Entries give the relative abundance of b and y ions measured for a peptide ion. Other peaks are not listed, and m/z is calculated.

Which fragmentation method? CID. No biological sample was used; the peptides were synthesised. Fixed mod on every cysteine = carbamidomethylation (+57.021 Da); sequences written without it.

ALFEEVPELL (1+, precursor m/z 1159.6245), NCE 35
peak 332.20 2 "b3"
peak 374.23 1 "y3"
peak 461.24 12 "b4"
peak 471.28 310 "y4"
peak 570.35 34 "y5"
peak 590.28 74 "b5"
peak 689.35 605 "b6"
peak 699.39 10 "y6"
peak 786.40 10 "b7"
peak 828.43 9 "y7"
peak 915.45 88 "b8"
peak 975.50 16 "y8"
peak 1028.53 999 "b9"
peak 1088.59 1 "y9"

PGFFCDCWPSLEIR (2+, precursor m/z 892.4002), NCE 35
peak 288.20 80 "y2"
peak 302.15 58 "b3"
peak 417.25 75 "y3"
peak 449.22 55 "b4"
peak 530.33 35 "y4"
peak 530.77 35 "y8²⁺"
peak 588.28 4 "y9²⁺"
peak 609.25 68 "b5"
peak 617.36 112 "y5"
peak 668.29 15 "y10²⁺"
peak 714.41 999 "y6"
peak 724.28 387 "b6"
peak 741.83 35 "y11²⁺"
peak 815.36 17 "y12²⁺"
peak 843.87 14 "y13²⁺"
peak 884.31 25 "b7"
peak 900.49 175 "y7"
peak 1060.52 532 "y8"
peak 1070.39 247 "b8"
peak 1167.44 47 "b9"
peak 1175.55 272 "y9"
peak 1254.47 23 "b10"
peak 1335.58 268 "y10"
peak 1367.55 53 "b11"
peak 1482.65 161 "y11"
peak 1496.60 110 "b12"
peak 1609.68 44 "b13"
peak 1629.72 20 "y12"
peak 1686.74 14 "y13"

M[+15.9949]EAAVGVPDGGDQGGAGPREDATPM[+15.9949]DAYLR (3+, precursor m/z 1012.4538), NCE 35
peak 348.12 18 "b3"
peak 392.69 1 "y6²⁺"
peak 419.16 18 "b4"
peak 441.21 6 "y7²⁺"
peak 451.27 4 "y3"
peak 518.23 25 "b5"
peak 522.30 18 "y4"
peak 527.26 6 "y9²⁺"
peak 575.25 45 "b6"
peak 584.77 6 "y10²⁺"
peak 637.33 2 "y5"
peak 649.29 1 "y11²⁺"
peak 674.32 109 "b7"
peak 727.34 4 "y12²⁺"
peak 771.37 11 "b8"
peak 775.87 8 "y13²⁺"
peak 784.37 3 "y6"
peak 804.38 18 "y14²⁺"
peak 839.90 11 "y15²⁺"
peak 868.41 8 "y16²⁺"
peak 881.42 22 "y7"
peak 886.40 4 "b9"
peak 896.92 34 "y17²⁺"
peak 934.42 8 "b20²⁺"
peak 943.42 2 "b10"
peak 960.95 67 "y18²⁺"
peak 982.47 16 "y8"
peak 1000.44 24 "b11"
peak 1018.46 5 "y19²⁺"
peak 1027.45 5 "b22²⁺"
peak 1046.97 2 "y20²⁺"
peak 1053.50 17 "y9"
peak 1075.48 96 "y21²⁺"
peak 1077.97 8 "b23²⁺"
peak 1115.47 16 "b12"
peak 1133.00 19 "y22²⁺"
peak 1168.53 5 "y10"
peak 1181.52 999 "y23²⁺"
peak 1200.02 2 "b25²⁺"
peak 1231.06 46 "y24²⁺"
peak 1243.53 10 "b13"
peak 1257.53 15 "b26²⁺"
peak 1259.57 223 "y25²⁺"
peak 1297.57 5 "y11"
peak 1300.55 13 "b14"
peak 1309.10 161 "y26²⁺"
peak 1344.62 97 "y27²⁺"
peak 1357.57 8 "b15"
peak 1374.58 7 "b28²⁺"
peak 1380.14 48 "y28²⁺"
peak 1428.61 6 "b16"
peak 1431.12 10 "b29²⁺"
peak 1444.66 7 "y29²⁺"
peak 1453.67 2 "y12"
peak 1485.63 2 "b17"
peak 1607.75 4 "y14"

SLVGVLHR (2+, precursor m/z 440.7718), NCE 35
peak 175.12 63 "y1"
peak 201.12 365 "b2"
peak 262.67 24 "y4²⁺"
peak 291.18 76 "y5²⁺"
peak 300.19 101 "b3"
peak 312.18 152 "y2"
peak 340.71 999 "y6²⁺"
peak 353.72 1 "b7²⁺"
peak 357.21 67 "b4"
peak 397.26 52 "y7²⁺"
peak 425.26 366 "y3"
peak 456.28 58 "b5"
peak 524.33 104 "y4"
peak 569.37 28 "b6"
peak 581.35 826 "y5"
peak 680.42 538 "y6"
peak 706.42 75 "b7"
peak 793.50 1 "y7"